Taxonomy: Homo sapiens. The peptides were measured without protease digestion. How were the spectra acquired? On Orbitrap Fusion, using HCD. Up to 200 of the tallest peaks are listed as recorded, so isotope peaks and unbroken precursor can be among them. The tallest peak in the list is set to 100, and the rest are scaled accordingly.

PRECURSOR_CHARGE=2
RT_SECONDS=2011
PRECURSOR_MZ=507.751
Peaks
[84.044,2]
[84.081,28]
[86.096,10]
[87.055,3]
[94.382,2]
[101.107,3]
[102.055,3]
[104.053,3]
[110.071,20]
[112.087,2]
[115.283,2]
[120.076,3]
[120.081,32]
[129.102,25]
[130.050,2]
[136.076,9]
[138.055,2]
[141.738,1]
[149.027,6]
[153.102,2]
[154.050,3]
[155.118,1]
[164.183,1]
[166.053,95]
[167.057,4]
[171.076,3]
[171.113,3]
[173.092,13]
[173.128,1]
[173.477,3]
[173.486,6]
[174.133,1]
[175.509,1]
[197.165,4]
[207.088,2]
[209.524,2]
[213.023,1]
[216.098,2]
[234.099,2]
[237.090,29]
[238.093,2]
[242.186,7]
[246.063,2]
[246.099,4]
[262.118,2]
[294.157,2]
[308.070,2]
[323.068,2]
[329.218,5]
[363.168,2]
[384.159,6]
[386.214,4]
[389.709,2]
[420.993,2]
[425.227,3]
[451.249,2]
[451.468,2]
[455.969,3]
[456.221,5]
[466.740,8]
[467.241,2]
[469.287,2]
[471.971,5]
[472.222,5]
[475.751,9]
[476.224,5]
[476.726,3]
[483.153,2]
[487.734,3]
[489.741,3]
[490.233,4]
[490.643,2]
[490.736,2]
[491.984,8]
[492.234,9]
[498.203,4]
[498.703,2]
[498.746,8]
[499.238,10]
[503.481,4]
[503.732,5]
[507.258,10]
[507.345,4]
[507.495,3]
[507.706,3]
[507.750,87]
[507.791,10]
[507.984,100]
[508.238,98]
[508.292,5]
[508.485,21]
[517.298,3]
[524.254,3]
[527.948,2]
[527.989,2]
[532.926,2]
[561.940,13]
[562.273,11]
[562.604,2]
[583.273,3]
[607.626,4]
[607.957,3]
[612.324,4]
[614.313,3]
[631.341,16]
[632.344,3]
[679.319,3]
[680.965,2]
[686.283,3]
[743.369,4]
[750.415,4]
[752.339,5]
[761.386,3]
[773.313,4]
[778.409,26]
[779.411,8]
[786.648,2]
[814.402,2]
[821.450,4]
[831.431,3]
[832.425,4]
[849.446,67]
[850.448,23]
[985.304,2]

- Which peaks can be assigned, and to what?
  - 84.081: K-NH3 immonium
- 86.096: L/I immonium
- 87.055: N immonium
- 101.107: a1
- 102.055: y1-CH4SO
- 104.053: M immonium
- 120.081: F immonium
- 166.053: y1
- 167.057: y1 iso1
- 173.092: y2-CH4SO
- 216.098: TN internal
- 237.090: y2
- 238.093: y2 iso1
- 242.186: b2
- 262.118: NF internal
- 329.218: b3
- 363.168: TNF internal
- 384.159: y3
- 389.709: b7 2+
- 425.227: b8 2+
- 475.751: parent-CH4SO 2+
- 498.203: y4
- 498.746: parent-H2O 2+
- 499.238: parent-NH3 2+
- 507.750: parent 2+
- 517.298: b5
- 614.313: b6-NH3
- 631.341: b6
- 632.344: b6 iso1
- 686.283: y6
- 750.415: a7
- 761.386: b7-NH3
- 773.313: y7
- 778.409: b7
- 779.411: b7 iso1
- 821.450: a8
- 831.431: b8-H2O
- 832.425: b8-NH3
- 849.446: b8
- 850.448: b8 iso1

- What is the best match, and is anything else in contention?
  1. KLSSTNFAM[Oxidation] (almost certain)

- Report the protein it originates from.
  Uncharacterized protein C8orf76 (C8orf76, Q96K31), residues 83 to 91 (shared; other genes: 1).